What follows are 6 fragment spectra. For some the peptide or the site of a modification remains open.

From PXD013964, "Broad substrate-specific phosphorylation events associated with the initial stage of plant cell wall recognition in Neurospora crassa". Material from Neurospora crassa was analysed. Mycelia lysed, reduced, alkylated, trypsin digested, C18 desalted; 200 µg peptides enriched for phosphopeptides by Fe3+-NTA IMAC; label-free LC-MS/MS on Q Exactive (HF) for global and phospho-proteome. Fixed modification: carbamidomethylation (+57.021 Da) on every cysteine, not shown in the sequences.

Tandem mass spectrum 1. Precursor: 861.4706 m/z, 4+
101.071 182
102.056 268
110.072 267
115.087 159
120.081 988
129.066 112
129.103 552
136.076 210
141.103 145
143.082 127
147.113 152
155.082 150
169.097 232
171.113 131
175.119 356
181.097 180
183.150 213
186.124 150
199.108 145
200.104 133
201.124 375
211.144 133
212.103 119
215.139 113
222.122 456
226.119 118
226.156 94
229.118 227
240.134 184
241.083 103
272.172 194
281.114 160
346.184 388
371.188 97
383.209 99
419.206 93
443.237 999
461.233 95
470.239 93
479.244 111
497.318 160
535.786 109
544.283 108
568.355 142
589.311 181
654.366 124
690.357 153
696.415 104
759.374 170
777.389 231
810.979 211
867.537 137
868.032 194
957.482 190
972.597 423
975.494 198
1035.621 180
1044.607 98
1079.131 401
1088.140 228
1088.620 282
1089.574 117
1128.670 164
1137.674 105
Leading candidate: unknown

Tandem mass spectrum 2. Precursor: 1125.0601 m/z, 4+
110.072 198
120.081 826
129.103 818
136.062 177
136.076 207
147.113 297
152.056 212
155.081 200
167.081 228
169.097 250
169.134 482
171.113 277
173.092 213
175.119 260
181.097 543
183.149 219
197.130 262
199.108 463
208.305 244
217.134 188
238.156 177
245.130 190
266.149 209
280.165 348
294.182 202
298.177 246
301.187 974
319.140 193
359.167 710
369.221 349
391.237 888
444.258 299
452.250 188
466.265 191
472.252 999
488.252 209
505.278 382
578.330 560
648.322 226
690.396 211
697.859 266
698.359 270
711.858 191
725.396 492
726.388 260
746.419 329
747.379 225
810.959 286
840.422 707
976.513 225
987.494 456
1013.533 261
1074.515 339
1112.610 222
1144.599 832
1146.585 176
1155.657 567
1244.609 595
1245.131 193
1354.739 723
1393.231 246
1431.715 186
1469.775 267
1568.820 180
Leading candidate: no reliable match

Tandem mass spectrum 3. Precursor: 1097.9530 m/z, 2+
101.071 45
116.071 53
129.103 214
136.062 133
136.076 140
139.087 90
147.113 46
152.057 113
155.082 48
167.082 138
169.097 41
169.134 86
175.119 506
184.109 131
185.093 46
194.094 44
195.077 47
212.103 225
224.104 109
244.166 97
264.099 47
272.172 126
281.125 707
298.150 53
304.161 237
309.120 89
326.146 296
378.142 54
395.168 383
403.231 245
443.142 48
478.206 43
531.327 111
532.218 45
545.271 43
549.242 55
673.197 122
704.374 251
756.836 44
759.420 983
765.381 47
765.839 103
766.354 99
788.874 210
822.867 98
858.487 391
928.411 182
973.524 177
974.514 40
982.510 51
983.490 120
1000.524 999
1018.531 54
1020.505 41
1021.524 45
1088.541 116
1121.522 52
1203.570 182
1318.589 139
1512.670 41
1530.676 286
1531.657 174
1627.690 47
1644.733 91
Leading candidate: ATS[+79.9663]PNNPDDDDDVPMKVER
Certainty: likely
Alternative assignments: AT[+79.9663]SPNNPDDDDDVPMKVER [long shot]
Matched peaks under the best match: b2-H2O 155.082, y1 175.119, y2 304.161, internal PNN 326.146, y3 403.231, internal PDDD 443.142, y4 531.327, internal PDDDDD 673.197, y13-H2O 2+ 756.836, y6 759.420, y13 2+ 765.839, y13 2+ 13C 766.354, y14 2+ 822.867, y7 858.487, y16 2+ 928.411, y8 973.524, y8 13C 974.514, y9 1088.541, y10 1203.570, y11 1318.589, y13-H2O 1512.670, y13 1530.676, y13 13C 1531.657, y14-NH3 1627.690, y14 1644.733

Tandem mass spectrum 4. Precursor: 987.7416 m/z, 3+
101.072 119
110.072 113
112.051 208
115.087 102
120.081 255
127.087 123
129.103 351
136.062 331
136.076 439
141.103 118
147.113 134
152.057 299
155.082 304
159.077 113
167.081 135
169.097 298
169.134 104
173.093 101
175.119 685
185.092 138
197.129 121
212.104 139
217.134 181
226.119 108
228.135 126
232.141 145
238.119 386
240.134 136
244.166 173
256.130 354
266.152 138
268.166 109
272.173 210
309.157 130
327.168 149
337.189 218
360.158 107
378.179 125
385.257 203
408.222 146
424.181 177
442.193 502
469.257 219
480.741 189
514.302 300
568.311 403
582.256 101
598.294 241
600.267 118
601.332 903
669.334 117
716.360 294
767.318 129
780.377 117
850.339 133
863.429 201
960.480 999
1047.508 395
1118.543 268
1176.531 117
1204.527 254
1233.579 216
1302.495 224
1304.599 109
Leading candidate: unassigned

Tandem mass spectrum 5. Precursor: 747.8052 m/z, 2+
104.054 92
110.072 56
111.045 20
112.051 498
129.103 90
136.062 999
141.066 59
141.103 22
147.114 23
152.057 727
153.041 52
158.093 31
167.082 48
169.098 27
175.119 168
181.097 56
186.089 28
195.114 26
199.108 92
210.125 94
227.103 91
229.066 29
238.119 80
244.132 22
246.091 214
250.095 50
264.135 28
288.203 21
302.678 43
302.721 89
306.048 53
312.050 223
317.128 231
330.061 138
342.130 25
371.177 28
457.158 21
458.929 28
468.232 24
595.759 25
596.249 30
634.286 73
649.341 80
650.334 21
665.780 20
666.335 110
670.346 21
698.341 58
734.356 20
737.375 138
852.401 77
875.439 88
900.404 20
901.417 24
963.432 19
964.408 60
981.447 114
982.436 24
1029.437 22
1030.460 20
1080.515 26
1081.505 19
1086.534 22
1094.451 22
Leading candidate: MNAVEDAPTSHS[+79.9663]R
Certainty: likely
Alternative assignments: MNAVEDAPTS[+79.9663]HSR [long shot]; MNAVEDAPT[+79.9663]SHSR [long shot]
Matched peaks under the best match: immonium M 104.054, immonium H 110.072, y1-NH3 158.093, y1 175.119, b2-NH3 229.066, y2-H3PO4 244.132, b2 246.091, b3 317.128, y2 342.130, y4-H3PO4 468.232, y6-H3PO4 666.335, y7-H3PO4 737.375, y8-H3PO4 852.401, y9-H3PO4 981.447, y9-H3PO4 13C 982.436, y10-H3PO4 1080.515, y10-H3PO4 13C 1081.505

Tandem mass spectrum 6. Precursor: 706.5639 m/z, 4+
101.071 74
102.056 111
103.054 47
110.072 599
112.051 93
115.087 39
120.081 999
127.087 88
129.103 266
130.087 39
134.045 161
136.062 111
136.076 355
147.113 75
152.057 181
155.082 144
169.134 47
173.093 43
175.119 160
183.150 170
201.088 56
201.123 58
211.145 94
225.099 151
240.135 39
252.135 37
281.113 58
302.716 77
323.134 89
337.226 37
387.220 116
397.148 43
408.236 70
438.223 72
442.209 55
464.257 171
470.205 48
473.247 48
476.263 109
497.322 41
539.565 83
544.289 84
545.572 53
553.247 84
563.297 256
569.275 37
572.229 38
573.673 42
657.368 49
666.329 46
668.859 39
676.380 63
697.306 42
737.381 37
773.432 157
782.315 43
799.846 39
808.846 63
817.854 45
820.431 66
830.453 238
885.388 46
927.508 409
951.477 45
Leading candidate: not identified